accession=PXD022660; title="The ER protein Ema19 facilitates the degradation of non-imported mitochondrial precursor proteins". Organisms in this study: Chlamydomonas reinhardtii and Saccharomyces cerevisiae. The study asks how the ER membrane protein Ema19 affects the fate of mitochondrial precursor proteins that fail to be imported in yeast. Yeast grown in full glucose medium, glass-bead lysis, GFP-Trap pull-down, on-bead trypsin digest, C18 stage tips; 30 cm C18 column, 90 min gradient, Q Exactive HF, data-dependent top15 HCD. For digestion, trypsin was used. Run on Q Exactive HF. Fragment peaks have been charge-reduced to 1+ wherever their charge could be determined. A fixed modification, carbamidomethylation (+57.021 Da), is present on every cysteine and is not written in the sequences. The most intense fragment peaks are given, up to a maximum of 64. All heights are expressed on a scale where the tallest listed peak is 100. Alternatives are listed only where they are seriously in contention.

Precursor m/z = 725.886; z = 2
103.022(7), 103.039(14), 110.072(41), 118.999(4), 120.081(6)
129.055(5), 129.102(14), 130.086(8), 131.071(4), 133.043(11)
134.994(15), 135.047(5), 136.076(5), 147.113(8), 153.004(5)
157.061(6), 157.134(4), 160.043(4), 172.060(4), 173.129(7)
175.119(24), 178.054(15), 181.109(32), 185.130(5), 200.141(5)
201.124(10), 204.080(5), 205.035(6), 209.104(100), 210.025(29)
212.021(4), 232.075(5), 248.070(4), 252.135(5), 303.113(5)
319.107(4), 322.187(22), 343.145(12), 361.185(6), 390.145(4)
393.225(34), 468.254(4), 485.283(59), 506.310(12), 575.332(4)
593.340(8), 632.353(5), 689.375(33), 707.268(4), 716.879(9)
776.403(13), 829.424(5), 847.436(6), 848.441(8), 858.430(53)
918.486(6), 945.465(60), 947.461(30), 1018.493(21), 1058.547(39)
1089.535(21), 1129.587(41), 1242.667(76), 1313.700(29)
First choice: HALALSPIGTEGER (99%)
Modifications: none
Theoretical neutral mass: 1449.7576 Da
Bond coverage: 8 of 13
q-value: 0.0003
Protein match: Putative glucokinase-2 (EMI2, Q04409)
Residues: 465-478
Protein's organism: Saccharomyces cerevisiae
Observed mass: 1449.757 Da
Marked peaks:
110.072 → imm. H
157.134 → internal AL-28
173.129 → internal LS-28
175.119 → y1
181.109 → a2
185.130 → internal AL
201.124 → internal LS
209.104 → b2
322.187 → b3
361.185 → y3
393.225 → b4
506.310 → b5
575.332 → b6-18
593.340 → b6
716.879 → precursor-18^2+
858.430 → y8
945.465 → y9
1058.547 → y10
1129.587 → y11
1242.667 → y12
1313.700 → y13